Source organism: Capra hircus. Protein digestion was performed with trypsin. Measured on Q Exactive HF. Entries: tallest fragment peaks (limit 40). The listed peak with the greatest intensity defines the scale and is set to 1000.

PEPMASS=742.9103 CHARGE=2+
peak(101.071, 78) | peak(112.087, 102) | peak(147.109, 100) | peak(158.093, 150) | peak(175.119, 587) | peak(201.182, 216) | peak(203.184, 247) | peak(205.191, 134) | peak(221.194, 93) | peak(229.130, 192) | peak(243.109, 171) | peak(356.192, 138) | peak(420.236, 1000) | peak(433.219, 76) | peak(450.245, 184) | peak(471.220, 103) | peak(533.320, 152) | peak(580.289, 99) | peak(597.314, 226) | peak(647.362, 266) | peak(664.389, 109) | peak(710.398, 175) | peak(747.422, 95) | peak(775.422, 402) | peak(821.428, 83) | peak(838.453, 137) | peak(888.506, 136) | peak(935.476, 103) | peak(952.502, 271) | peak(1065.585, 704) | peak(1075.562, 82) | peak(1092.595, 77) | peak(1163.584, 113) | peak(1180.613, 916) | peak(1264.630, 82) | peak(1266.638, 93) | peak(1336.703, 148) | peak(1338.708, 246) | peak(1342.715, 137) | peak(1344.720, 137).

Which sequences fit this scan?
[+304.2054]-DLNQLFGFAR
Conf.: very strong
Alternative assignments: nothing close

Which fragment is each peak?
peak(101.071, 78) [imm(Q)] | peak(112.087, 102) [imm(R-NH3)] | peak(147.109, 100) [?] | peak(158.093, 150) [y1-NH3] | peak(175.119, 587) [y1] | peak(201.182, 216) [?] | peak(203.184, 247) [?] | peak(205.191, 134) [?] | peak(221.194, 93) [?] | peak(229.130, 192) [y2-NH3] | peak(243.109, 171) [int(NQ)] | peak(356.192, 138) [int(LNQ)] | peak(420.236, 1000) [b1] | peak(433.219, 76) [y4-NH3] | peak(450.245, 184) [y4] | peak(471.220, 103) [?] | peak(533.320, 152) [b2] | peak(580.289, 99) [y5-NH3] | peak(597.314, 226) [y5] | peak(647.362, 266) [b3] | peak(664.389, 109) [?] | peak(710.398, 175) [y6] | peak(747.422, 95) [?] | peak(775.422, 402) [b4] | peak(821.428, 83) [y7-NH3] | peak(838.453, 137) [y7] | peak(888.506, 136) [b5] | peak(935.476, 103) [y8-NH3] | peak(952.502, 271) [y8] | peak(1065.585, 704) [y9] | peak(1075.562, 82) [b7-NH3] | peak(1092.595, 77) [b7] | peak(1163.584, 113) [?] | peak(1180.613, 916) [?] | peak(1264.630, 82) [?] | peak(1266.638, 93) [?] | peak(1336.703, 148) [?] | peak(1338.708, 246) [?] | peak(1342.715, 137) [?] | peak(1344.720, 137) [?].